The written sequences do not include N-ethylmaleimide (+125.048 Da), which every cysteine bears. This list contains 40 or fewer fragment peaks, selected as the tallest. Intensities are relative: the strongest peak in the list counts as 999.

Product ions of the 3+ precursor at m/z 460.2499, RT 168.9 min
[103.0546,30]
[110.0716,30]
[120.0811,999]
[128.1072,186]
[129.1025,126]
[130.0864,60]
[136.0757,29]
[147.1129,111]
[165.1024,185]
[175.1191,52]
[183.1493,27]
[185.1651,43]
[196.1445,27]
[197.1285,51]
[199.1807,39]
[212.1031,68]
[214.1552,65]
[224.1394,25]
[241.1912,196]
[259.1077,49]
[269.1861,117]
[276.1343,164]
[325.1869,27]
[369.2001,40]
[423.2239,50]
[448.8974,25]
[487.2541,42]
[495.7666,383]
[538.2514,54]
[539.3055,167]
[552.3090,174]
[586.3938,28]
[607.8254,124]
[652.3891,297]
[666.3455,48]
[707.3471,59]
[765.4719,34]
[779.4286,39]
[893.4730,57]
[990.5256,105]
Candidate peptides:
  FQLPNLKDFEK [almost certain]
PTMs: none
Calculated monoisotopic mass: 1377.7293 Da
Error: -1.0 ppm
Matched intensity: 58%
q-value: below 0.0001
Precursor neutral mass: 1377.728 Da
Stretches of unproven order: F1-Q2, F9-E10
Annotation: 120.0811 imm(F) | 129.1025 y1-H2O | 130.0864 y1-NH3 | 147.1129 y1 | 212.1031 int. PN | 259.1077 b2-NH3 | 276.1343 b2 | 325.1869 int. LPN | 423.2239 y3 | 487.2541 y8-NH3²⁺ | 495.7666 y8²⁺ | 538.2514 y4 | 552.3090 y9²⁺ | 666.3455 y5 | 779.4286 y6 | 893.4730 y7 | 990.5256 y8

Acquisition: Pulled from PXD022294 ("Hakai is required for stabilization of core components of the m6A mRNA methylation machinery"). The analysed material came from Drosophila melanogaster. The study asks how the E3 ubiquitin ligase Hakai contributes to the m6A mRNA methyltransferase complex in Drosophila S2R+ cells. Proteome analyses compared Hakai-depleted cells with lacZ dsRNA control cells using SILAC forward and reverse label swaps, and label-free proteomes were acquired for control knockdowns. The sample: strain: S2R+; material: cells; genotype: control knockdown (lacZ dsRNA). Proteins were cut into peptides with trypsin. The peptide ions were fragmented by HCD; the mass spectrometer was Q Exactive Plus.